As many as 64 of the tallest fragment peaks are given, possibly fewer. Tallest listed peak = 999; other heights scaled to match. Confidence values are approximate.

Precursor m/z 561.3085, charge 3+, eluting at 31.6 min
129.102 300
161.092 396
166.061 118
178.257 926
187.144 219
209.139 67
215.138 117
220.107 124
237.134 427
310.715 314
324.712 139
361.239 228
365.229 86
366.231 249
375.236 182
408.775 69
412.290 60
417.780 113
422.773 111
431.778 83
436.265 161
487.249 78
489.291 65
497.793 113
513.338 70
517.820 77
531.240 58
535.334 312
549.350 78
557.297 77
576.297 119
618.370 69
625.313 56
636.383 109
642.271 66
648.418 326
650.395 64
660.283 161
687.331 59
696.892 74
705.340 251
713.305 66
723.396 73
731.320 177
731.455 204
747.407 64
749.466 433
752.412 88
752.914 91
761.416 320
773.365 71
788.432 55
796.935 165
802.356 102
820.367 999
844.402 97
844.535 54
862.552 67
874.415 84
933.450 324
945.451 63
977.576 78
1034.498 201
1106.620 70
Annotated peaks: 161.092 -> y(2) +AA, 576.297 -> y(6), 705.340 -> y(7) +E, 820.367 -> y(8) +D, 933.450 -> y(9) +I, 1034.498 -> y(10) +T, 723.396 -> y(14)++, 237.134 -> b(2) +VH, 365.229 -> b(3) +K, 436.265 -> b(4) +A, 535.334 -> b(5) +V, 648.418 -> b(6) +L, 324.712 -> b(6)++, 749.466 -> b(7) +T, 375.236 -> b(7)++, 862.552 -> b(8) +I, 431.778 -> b(8)++, 977.576 -> b(9) +D, 489.291 -> b(9)++, 1106.620 -> b(10) +E, 696.892 -> b(13)++ +KGT, 761.416 -> b(14)++ +E, 796.935 -> b(15)++ +A, 687.331 -> y(7)-H2O, 802.356 -> y(8)-H2O, 731.455 -> b(7)-H2O, 366.231 -> b(7)-H2O++, 844.535 -> b(8)-H2O, 422.773 -> b(8)-H2O++, 752.412 -> b(14)-H2O++, 209.139 -> a(2), 187.144 -> LT-CO internal, 215.138 -> LT internal, 412.290 -> KAVL internal, 752.914 -> b(14)-H2O++ 13C
Best hit: VHKAVLTIDEKGTEAA
Confidence: 99%
Next best: none in contention
Mods: none | Calculated monoisotopic mass: 1680.9046 Da | Error: -0.6 ppm | Explained intensity: 63% | Cleavages seen: 12 of 15 | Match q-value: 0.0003 | Protein's organism: Homo sapiens

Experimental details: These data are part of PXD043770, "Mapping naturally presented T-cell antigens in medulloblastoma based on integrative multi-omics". Taxon: Homo sapiens. Sample details: material: brain tumor tissue; clinical group: medulloblastoma; extract: HLA class II immunoprecipitation (Tü39 and L243). Was there a digestion step? No, the peptides were measured without protease treatment. Instrument and fragmentation method: Orbitrap Fusion Lumos, HCD.